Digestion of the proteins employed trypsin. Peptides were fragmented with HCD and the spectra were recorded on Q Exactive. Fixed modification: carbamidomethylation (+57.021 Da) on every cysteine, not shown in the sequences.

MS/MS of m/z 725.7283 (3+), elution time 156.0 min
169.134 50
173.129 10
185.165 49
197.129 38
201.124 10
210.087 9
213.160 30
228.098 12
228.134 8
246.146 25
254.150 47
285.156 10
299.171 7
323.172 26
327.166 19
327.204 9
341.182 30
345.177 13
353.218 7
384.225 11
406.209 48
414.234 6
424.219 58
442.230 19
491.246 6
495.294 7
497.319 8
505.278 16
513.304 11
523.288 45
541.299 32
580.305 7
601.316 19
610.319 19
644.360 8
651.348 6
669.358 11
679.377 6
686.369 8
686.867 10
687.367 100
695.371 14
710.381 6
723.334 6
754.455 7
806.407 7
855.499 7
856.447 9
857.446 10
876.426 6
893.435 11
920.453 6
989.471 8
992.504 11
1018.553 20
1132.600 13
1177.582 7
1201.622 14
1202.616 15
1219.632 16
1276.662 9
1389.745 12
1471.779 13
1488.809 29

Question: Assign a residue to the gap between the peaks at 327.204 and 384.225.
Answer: Observed 57.021, residue mass 57.021, matched to glycine (G).

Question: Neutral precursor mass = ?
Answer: The value is 2174.163 Da, the product of (m/z − 1.00728) and 3.

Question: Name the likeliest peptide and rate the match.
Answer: VLNGLKETYNSLGVPVGSTVQ (very strong)

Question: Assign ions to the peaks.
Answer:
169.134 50 int. VP-CO
173.129 10 int. SL-CO
185.165 49 a2
197.129 38 int. VP
201.124 10 int. SL
210.087 9 n/a
213.160 30 b2
228.098 12 n/a
228.134 8 y2-H2O
246.146 25 y2
254.150 47 int. GVP
285.156 10 int. LNG
299.171 7 n/a
323.172 26 n/a
327.166 19 n/a
327.204 9 b3
341.182 30 int. PVGS
345.177 13 int. VGST
353.218 7 int. GVPV
384.225 11 b4
406.209 48 n/a
414.234 6 n/a
424.219 58 n/a
442.230 19 int. PVGST
491.246 6 y5
495.294 7 n/a
497.319 8 n/a
505.278 16 n/a
513.304 11 n/a
523.288 45 n/a
541.299 32 int. PVGSTV
580.305 7 n/a
601.316 19 b11-H2O²⁺
610.319 19 b11²⁺
644.360 8 n/a
651.348 6 n/a
669.358 11 y7-H2O
679.377 6 n/a
686.369 8 b13-H2O²⁺
686.867 10 b13-NH3²⁺
687.367 100 y7
695.371 14 b13²⁺
710.381 6 n/a
723.334 6 n/a
754.455 7 b7
806.407 7 n/a
855.499 7 b8
856.447 9 n/a
857.446 10 n/a
876.426 6 n/a
893.435 11 n/a
920.453 6 n/a
989.471 8 n/a
992.504 11 n/a
1018.553 20 b9
1132.600 13 b10
1177.582 7 n/a
1201.622 14 b11-H2O
1202.616 15 b11-NH3
1219.632 16 b11
1276.662 9 n/a
1389.745 12 b13
1471.779 13 b14-NH3
1488.809 29 b14

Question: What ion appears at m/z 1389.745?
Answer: That's b13 at m/z 1389.745, in other words the first 13 residues (VLNGLKETYNSLG), charge 1+.